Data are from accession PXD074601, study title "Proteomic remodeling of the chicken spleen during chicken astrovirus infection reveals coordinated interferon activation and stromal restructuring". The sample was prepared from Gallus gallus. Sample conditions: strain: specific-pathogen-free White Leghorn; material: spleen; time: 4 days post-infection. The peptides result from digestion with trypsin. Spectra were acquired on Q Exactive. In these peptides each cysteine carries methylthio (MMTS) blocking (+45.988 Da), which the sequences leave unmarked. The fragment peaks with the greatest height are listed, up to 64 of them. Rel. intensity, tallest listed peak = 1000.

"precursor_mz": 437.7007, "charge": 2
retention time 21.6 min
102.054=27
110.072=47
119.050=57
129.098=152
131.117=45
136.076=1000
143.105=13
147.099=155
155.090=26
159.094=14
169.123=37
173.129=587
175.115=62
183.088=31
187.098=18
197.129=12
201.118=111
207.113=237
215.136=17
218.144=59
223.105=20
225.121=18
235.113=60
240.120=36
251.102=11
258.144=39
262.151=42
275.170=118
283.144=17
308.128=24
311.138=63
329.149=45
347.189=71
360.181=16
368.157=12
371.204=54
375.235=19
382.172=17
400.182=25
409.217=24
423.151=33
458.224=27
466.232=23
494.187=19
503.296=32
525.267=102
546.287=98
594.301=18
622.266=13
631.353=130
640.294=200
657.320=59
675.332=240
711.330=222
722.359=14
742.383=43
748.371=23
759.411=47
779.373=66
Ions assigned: [(136.08, "imm Y"), (207.11, "a2"), (711.33, "y7"), (640.29, "y6"), (275.17, "y3"), (525.27, "y5"), (258.14, "y3-17"), (423.15, "int(DSYG)")]
Call: YADSYGAK
Assignment confidence: 95%
Molecular formula: C39H55N9O14
Monoisotopic mass: 873.3868 Da
Share of listed intensity explained: 40%
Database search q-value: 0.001
Order not shown by the fragments: S4-Y5, G6-K8